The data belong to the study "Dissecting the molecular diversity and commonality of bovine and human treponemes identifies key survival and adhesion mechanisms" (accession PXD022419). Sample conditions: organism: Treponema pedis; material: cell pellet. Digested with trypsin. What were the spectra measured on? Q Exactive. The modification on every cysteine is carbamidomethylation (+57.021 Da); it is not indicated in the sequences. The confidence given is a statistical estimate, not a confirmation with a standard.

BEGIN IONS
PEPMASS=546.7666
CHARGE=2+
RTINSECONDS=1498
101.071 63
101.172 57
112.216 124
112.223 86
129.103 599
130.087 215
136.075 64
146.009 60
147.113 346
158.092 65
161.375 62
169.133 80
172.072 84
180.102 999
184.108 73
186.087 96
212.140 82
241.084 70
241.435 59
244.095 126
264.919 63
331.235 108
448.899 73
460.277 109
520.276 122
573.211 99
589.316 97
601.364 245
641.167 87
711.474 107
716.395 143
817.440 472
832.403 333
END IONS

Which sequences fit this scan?
LM[Oxidation]NEEEALK
Estimated confidence: 0.99
Competing matches: none close

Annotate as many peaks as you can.
129.103 y1-H2O | 147.113 y1 | 832.403 y7 | 130.087 y1-NH3 | 460.277 y4 | 331.235 y3 | 589.316 y5

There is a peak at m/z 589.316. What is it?
m/z 589.316 corresponds to y5, i.e. the last 5 residues (EEALK), charge 1+.

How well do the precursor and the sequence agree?
The calculated m/z comes out at 546.7657, for an error of +1.6 ppm.

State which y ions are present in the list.
y1, y3, y4, y5 and y7.

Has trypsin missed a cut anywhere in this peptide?
No.